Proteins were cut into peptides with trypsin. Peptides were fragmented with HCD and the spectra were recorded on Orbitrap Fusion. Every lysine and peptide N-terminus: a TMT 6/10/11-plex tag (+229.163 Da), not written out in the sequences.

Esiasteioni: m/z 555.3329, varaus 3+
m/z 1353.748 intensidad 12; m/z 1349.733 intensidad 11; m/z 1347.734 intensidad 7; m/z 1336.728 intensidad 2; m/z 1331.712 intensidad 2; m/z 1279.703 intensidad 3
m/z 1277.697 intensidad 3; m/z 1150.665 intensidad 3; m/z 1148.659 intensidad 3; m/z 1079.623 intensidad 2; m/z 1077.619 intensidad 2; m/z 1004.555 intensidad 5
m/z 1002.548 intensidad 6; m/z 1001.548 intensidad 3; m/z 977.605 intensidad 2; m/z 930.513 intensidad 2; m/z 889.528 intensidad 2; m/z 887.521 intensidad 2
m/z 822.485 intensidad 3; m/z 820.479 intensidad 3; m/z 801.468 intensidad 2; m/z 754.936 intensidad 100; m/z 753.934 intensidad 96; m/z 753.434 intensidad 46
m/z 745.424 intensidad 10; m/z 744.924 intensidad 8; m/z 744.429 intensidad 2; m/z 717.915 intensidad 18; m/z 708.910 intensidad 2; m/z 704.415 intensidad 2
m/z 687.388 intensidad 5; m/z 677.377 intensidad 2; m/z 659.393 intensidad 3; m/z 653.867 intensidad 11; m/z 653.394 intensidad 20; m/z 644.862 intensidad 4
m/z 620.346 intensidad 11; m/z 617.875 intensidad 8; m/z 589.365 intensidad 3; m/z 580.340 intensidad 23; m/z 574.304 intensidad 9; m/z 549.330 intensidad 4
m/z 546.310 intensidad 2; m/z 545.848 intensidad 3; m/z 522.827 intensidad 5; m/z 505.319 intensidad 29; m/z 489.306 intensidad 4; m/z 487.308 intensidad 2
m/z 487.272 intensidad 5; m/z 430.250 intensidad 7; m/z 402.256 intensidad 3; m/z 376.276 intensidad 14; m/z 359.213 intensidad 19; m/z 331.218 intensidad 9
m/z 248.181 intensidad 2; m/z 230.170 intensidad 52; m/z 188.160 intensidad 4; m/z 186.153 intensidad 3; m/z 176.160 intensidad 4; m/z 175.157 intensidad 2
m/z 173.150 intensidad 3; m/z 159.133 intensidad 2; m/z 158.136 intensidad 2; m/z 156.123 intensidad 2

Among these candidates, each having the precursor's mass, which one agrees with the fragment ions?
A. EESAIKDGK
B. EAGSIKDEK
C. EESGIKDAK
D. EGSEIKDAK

EAGSIKDEK, option B. Matched ions (b and y): 4 for A, 17 for B, 4 for C and 4 for D.

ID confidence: very strong, 99%
Fragment ions:
whole tag 230.170
a1 331.218
b1 359.213
y1 376.276
a2 402.256
b2 430.250
b3 487.272
y2-H2O 487.308
y4(2+) 489.306
y2 505.319
b6(2+) 522.827
y5(2+) 545.848
a4 546.310
prec-H2O(3+) 549.330
b4 574.304
b7(2+) 580.340
y6(2+) 589.365
y7(2+) 617.875
y3 620.346
b8(2+) 644.862
y8(2+) 653.394
a5 659.393
b5 687.388
y4 977.605